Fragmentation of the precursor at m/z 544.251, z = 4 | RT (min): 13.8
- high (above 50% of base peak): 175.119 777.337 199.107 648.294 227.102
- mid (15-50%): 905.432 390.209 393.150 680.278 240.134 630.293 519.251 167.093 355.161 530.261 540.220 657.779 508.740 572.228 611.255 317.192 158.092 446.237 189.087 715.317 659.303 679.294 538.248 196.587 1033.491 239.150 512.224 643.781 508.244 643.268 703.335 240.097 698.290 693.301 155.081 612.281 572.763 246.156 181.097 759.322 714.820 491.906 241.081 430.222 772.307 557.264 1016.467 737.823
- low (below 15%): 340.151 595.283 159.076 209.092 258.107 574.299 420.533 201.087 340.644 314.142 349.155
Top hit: QSH(+57.02)FASAEPEQKEEESQR
Assignment confidence: 0.70
Other candidates: none close
Fragment assignments: [(175.119, "y1"), (390.209, "y3"), (519.251, "y4"), (648.294, "y5"), (777.337, "y6"), (905.432, "y7"), (1033.491, "y8"), (630.293, "y10++"), (420.533, "y10+++"), (715.317, "b6"), (158.092, "y1-NH3"), (759.322, "y6-H2O"), (1016.467, "y8-NH3"), (508.244, "y8-H2O++"), (508.740, "y8-NH3++"), (572.763, "y9-H2O++"), (393.150, "b3-NH3"), (196.587, "b3-H2O++"), (540.220, "b4-NH3"), (611.255, "b5-NH3"), (698.290, "b6-NH3"), (349.155, "b6-H2O++"), (159.076, "int. AS"), (199.107, "int. EP-CO"), (201.087, "int. AE"), (209.092, "int. EP-H2O"), (227.102, "int. EP"), (240.097, "int. EQ-H2O"), (258.107, "int. EQ"), (355.161, "int. PEQ")]

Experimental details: Proteins were digested with trypsin. Fragmentation was done with HCD.